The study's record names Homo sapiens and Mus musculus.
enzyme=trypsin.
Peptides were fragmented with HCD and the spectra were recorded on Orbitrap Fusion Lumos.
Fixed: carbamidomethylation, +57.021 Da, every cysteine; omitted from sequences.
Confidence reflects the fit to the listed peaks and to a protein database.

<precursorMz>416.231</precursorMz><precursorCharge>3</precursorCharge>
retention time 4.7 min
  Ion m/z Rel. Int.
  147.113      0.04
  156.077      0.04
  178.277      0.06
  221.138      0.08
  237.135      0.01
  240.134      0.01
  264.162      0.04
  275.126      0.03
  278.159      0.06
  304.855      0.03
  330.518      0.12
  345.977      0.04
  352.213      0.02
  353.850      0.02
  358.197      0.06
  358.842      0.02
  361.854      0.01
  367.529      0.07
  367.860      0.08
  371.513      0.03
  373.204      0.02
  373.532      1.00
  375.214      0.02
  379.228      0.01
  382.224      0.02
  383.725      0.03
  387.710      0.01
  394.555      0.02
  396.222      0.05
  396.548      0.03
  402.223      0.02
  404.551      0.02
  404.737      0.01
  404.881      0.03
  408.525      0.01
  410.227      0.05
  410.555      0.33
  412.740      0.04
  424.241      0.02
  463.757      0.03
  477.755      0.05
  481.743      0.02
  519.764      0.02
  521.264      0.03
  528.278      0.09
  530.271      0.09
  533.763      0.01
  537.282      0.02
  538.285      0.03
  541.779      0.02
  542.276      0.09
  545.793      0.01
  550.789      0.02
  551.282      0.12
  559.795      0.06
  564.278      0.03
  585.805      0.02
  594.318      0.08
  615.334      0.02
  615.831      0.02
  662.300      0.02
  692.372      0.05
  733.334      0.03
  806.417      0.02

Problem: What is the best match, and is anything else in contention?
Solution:
1. RQRNPRYEK - very high

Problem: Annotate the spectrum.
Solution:
mz,ion
147.113,y1
221.138,b3^2+
278.159,b4^2+
396.222,b6-17^2+
404.737,b6^2+
410.227,precursor-18^3+
410.555,precursor-17^3+
424.241,b3-17
477.755,b7-17^2+
537.282,y8-17^2+
538.285,b4-17
541.779,b8-18^2+
542.276,b8-17^2+
545.793,y8^2+
550.789,b8^2+
692.372,y5
806.417,y6

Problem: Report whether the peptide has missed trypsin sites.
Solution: Cleavage did not occur after R1, R3 and R6; the total is 3.

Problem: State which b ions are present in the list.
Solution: b3, b4, b6 and b8.